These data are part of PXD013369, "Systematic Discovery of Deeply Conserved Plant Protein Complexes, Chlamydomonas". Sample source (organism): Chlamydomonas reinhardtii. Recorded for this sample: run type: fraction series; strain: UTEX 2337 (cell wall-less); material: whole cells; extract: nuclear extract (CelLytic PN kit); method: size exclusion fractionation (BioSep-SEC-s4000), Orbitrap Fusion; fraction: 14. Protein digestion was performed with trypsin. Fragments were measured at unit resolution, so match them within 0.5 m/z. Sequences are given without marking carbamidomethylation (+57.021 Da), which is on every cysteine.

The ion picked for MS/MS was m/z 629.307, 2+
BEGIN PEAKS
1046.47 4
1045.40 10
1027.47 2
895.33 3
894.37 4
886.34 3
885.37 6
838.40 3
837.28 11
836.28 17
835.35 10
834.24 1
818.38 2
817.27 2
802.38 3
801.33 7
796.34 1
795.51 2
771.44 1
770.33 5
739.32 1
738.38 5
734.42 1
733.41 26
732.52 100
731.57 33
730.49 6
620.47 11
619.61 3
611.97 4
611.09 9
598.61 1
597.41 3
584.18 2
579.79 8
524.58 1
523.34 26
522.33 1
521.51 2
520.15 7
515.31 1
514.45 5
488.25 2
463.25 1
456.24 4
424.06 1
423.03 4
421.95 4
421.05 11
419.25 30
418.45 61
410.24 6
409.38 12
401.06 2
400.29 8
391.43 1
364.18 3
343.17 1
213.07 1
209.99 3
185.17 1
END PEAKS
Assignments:
523.34 → y9++
620.47 → prec-H2O++
1045.40 → y9
579.79 → y10++
520.15 → y5
885.37 → y8
738.38 → b6
770.33 → y7
894.37 → b8
1046.47 → y9 isotope
886.34 → y8 isotope
364.18 → y3
895.33 → b8 isotope
739.32 → b6 isotope
771.44 → y7 isotope
Matches: {"VICDHLGVGCK": "good, 90%"}
Modifications: only the fixed ones; Monoisotopic mass: 1256.6006 Da; Explained intensity: 19%; Source protein: UDP-arabinopyranose mutase (EZY11, A2PZC2); Species: Chlamydomonas reinhardtii; Observed mass: 1256.599 Da